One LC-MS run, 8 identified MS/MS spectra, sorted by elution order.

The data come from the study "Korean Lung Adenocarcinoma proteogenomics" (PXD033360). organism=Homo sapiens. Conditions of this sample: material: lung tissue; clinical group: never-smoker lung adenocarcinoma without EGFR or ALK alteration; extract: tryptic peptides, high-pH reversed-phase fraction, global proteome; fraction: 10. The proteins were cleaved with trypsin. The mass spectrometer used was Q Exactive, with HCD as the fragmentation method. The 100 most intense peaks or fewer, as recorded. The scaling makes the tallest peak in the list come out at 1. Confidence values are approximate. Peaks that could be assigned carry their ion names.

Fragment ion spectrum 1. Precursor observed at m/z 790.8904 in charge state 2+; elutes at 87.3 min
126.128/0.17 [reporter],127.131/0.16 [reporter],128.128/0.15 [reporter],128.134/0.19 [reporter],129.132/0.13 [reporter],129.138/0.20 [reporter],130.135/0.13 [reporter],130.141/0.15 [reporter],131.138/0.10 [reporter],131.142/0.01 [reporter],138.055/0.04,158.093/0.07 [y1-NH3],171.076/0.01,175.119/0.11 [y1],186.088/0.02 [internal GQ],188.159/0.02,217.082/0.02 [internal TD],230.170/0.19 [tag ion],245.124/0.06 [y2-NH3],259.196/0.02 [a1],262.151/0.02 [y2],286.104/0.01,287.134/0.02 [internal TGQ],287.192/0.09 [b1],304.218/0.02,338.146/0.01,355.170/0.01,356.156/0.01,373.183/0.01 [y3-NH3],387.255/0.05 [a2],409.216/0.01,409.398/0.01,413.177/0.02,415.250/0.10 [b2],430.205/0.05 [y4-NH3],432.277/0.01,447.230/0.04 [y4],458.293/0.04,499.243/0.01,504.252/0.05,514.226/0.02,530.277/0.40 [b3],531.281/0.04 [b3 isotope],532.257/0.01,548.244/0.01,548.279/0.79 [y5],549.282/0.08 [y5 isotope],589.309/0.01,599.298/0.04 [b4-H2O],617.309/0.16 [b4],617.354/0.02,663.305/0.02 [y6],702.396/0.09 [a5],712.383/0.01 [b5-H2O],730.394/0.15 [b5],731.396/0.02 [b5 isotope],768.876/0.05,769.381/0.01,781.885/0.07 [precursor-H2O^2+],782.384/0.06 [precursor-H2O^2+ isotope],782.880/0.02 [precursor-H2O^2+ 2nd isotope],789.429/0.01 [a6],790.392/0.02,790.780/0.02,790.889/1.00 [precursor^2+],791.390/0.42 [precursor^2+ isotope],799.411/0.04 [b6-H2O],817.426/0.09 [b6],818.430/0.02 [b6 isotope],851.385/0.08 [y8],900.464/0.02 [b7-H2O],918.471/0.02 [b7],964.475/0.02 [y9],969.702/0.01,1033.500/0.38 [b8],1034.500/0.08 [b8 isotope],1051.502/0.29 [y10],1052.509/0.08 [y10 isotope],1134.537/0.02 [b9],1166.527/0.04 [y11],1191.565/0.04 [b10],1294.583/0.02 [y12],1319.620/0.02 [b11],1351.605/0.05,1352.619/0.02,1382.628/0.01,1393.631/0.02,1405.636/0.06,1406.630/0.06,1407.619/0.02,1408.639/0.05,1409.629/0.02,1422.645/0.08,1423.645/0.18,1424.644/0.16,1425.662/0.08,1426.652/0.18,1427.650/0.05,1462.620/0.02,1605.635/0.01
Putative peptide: [+229.1629]-GQDSLSTDTGQSR (99%)

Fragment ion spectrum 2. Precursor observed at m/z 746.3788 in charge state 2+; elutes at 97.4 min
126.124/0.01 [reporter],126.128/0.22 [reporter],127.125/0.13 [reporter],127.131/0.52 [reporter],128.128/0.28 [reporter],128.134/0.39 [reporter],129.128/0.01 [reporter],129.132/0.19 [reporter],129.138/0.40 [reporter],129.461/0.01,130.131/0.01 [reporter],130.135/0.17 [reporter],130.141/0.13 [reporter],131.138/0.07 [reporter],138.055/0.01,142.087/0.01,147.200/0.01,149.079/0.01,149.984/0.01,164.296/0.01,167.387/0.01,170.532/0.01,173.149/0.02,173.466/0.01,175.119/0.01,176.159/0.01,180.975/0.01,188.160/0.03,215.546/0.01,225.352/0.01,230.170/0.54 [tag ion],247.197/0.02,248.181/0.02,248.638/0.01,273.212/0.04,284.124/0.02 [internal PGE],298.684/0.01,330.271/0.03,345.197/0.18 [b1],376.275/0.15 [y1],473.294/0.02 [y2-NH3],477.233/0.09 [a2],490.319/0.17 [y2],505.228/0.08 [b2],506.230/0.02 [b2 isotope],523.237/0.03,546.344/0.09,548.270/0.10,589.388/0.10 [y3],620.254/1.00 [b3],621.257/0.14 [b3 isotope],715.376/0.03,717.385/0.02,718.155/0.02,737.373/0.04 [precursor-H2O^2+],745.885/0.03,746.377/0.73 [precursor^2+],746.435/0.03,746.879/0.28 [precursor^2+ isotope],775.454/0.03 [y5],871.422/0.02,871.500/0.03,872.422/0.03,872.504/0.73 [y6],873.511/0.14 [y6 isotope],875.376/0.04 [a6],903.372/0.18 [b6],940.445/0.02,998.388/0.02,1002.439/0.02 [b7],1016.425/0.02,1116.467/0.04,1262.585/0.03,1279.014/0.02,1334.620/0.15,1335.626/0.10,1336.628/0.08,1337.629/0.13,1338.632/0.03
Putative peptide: [+229.1629]-DC[+57.0215]DPGEVNK[+229.1629] (99%)

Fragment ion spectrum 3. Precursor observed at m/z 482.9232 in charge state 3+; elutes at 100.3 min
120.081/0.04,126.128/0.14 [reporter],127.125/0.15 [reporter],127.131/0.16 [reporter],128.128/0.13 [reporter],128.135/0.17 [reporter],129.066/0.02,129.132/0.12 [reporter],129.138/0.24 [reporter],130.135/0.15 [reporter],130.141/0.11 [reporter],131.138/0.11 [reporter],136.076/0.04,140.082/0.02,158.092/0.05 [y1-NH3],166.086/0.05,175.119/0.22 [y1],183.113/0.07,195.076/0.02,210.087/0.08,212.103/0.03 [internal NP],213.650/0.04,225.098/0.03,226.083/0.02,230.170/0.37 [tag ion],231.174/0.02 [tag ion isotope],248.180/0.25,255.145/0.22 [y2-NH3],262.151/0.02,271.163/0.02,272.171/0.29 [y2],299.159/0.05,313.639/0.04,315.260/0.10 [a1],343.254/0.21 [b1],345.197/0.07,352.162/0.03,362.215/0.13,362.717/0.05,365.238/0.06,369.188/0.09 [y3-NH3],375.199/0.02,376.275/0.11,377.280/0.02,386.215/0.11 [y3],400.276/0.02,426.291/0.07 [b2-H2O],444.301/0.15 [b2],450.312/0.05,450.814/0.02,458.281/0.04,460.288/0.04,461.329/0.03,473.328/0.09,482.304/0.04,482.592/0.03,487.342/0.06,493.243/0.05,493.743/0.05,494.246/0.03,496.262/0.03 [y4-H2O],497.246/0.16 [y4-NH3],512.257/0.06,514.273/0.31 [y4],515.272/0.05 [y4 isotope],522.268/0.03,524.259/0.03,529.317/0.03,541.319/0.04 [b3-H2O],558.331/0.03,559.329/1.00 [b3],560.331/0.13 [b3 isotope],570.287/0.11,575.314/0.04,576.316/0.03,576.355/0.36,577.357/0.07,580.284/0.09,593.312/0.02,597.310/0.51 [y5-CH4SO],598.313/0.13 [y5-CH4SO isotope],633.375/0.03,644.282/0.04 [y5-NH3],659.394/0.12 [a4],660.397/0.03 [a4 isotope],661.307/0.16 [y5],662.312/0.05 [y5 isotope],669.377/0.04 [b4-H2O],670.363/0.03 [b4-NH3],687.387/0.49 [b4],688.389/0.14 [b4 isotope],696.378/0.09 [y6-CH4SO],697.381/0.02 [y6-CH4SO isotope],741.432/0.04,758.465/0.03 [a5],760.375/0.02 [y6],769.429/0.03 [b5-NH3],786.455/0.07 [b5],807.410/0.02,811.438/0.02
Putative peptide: [+229.1629]-LTDQVM[+15.9949]QNPR (99%)

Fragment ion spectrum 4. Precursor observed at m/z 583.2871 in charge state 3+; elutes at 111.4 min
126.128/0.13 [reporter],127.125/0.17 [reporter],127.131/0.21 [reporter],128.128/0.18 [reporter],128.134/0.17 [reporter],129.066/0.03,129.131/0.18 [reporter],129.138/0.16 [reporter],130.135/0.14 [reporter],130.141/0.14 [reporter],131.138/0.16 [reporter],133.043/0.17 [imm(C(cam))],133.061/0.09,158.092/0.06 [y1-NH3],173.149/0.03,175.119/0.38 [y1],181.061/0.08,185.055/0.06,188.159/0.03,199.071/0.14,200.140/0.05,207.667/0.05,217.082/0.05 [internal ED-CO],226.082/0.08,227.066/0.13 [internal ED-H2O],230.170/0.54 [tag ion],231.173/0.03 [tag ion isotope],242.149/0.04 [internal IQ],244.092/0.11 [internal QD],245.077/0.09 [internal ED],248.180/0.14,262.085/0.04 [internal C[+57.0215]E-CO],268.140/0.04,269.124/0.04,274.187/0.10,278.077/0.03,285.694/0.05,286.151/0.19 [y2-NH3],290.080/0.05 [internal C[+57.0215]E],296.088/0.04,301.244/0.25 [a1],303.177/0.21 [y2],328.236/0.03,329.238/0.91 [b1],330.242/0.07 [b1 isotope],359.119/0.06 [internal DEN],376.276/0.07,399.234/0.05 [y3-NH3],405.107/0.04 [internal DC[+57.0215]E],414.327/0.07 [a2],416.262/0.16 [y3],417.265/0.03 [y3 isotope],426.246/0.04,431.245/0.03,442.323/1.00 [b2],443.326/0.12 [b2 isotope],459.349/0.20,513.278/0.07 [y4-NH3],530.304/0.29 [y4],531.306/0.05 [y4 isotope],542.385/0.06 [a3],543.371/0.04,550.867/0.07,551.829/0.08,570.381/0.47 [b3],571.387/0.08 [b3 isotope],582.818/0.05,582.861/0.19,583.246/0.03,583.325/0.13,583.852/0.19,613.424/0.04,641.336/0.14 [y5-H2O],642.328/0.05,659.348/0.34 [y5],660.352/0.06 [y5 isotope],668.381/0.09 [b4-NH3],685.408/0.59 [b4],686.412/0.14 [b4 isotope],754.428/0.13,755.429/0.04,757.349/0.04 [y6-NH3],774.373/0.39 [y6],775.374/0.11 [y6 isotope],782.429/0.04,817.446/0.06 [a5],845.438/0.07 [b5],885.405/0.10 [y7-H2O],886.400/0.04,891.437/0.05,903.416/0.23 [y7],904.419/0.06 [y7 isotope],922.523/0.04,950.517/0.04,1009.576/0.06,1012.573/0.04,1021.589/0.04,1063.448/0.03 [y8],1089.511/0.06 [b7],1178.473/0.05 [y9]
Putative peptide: [+229.1629]-VIQDC[+57.0215]EDENIQR (99%)

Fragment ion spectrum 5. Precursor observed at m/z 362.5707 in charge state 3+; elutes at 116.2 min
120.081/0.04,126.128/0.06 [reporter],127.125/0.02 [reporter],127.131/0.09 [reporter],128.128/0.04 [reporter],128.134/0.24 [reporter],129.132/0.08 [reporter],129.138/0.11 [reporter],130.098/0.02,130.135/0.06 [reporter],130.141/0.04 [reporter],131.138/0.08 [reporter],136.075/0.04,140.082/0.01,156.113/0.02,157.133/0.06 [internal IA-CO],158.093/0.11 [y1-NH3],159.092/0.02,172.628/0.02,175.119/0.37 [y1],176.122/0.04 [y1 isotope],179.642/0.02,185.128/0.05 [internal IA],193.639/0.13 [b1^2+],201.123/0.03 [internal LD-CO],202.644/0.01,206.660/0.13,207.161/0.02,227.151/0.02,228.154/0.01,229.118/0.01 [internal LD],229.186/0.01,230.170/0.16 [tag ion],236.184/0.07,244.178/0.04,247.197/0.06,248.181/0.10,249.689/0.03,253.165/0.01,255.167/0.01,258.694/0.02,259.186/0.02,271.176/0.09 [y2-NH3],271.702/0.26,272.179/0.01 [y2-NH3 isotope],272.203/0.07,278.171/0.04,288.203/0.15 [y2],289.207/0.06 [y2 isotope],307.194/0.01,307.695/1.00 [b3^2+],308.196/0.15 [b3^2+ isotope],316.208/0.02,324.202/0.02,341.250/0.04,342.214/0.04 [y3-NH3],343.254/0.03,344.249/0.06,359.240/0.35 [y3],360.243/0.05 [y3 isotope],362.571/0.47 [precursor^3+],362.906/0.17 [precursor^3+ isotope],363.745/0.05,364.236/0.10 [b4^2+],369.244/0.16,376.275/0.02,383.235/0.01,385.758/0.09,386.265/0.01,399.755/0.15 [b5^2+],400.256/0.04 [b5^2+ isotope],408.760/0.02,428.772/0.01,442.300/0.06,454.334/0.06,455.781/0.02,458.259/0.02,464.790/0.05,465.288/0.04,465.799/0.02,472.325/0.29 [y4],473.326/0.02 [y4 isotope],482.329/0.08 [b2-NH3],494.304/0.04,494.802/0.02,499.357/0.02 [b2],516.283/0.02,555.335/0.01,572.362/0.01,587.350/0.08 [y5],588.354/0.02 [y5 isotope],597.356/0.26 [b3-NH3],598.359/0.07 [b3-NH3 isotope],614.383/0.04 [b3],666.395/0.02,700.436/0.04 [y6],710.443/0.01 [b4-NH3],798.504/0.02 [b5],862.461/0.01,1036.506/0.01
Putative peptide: [+229.1629]-RLDIALR (99%)

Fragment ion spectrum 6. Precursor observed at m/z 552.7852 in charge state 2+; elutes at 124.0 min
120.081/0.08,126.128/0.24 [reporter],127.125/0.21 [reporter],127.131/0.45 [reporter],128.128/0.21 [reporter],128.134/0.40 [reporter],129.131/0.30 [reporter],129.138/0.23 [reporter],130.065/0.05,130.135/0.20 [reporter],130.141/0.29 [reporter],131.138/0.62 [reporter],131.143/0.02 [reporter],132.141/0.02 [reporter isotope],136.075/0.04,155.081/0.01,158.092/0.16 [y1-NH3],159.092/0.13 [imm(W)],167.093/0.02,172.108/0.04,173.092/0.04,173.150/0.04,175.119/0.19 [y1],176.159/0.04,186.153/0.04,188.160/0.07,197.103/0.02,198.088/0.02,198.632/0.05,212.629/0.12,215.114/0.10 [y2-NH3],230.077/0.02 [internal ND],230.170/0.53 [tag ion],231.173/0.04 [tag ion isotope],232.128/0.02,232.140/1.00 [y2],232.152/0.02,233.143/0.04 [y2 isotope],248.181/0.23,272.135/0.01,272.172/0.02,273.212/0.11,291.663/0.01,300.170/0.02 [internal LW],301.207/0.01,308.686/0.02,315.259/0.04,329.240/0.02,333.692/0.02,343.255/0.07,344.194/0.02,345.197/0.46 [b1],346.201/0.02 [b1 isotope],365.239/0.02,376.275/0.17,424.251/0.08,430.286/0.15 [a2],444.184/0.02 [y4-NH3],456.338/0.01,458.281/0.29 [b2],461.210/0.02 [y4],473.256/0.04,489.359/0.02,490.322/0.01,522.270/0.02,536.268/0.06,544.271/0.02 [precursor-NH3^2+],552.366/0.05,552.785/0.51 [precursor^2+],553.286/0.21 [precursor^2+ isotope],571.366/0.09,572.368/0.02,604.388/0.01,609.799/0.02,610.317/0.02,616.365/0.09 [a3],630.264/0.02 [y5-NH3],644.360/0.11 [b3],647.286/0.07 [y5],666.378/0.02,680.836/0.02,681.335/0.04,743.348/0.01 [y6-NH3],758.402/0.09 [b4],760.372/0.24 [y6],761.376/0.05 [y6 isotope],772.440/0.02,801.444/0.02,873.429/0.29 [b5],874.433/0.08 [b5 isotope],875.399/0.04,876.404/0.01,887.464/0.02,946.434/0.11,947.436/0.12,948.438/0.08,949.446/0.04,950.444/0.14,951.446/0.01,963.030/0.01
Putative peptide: [+229.1629]-DLWNDGR (99%)

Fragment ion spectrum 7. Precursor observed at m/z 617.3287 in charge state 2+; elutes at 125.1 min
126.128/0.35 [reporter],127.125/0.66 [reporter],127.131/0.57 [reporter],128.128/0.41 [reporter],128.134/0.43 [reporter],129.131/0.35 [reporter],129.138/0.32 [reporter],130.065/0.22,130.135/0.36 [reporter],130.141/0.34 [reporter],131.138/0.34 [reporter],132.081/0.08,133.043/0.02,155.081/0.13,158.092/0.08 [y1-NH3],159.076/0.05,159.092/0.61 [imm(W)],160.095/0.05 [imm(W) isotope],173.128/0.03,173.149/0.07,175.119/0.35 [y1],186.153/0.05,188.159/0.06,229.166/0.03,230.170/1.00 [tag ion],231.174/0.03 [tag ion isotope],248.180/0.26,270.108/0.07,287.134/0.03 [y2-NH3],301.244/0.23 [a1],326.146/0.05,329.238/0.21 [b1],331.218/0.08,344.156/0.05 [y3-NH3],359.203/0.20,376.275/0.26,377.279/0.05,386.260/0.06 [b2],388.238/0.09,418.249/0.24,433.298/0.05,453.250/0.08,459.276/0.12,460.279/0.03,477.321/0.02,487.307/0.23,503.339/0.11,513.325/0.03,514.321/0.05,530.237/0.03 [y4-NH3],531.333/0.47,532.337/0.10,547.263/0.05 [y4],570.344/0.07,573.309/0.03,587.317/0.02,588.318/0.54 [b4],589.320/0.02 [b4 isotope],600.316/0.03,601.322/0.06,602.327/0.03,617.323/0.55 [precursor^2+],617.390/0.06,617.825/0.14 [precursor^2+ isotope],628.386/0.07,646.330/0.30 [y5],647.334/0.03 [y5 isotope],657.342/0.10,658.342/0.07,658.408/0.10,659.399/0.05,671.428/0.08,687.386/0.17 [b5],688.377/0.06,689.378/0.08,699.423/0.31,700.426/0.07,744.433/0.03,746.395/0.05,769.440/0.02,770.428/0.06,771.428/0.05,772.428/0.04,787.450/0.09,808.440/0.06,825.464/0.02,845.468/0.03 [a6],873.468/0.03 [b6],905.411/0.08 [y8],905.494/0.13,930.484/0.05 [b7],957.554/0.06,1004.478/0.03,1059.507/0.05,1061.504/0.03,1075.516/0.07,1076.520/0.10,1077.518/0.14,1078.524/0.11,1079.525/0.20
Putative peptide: [+229.1629]-VGSDVWGER (90%)

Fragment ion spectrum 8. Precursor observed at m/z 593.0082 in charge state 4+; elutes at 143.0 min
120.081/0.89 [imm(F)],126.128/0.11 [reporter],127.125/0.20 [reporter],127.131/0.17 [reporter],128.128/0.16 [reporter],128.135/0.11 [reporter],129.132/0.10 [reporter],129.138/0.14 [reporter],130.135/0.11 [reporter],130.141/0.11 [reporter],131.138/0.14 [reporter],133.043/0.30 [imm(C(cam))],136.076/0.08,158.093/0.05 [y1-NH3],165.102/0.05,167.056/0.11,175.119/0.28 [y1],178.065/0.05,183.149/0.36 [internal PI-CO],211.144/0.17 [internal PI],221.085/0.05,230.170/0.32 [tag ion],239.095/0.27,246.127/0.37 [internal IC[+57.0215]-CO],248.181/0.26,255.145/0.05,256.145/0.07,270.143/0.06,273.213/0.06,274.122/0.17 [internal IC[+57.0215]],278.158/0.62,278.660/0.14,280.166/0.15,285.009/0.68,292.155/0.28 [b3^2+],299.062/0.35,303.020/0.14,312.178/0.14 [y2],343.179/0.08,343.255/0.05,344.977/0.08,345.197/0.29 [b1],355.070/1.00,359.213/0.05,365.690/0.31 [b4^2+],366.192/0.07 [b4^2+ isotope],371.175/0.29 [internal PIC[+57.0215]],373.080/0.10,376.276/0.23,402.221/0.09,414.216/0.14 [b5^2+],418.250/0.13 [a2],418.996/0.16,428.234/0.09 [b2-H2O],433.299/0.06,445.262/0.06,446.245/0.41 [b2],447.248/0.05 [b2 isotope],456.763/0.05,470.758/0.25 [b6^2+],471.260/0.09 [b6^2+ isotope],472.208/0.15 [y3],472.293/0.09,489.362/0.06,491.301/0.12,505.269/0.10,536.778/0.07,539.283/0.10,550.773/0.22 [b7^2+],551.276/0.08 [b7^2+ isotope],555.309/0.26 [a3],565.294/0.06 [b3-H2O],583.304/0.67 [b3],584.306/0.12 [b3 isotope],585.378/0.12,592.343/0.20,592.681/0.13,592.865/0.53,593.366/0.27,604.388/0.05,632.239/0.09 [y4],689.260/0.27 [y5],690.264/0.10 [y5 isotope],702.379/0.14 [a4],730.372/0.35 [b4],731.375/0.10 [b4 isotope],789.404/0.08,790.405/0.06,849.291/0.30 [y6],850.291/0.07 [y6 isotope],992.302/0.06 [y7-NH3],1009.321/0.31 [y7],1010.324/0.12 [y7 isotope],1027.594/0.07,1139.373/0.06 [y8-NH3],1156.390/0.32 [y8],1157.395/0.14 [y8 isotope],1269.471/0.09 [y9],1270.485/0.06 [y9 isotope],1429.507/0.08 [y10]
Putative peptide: [+229.1629]-DTHFPIC[+57.0215]IFC[+57.0215]C[+57.0215]GC[+57.0215]C[+57.0215]HR (99%)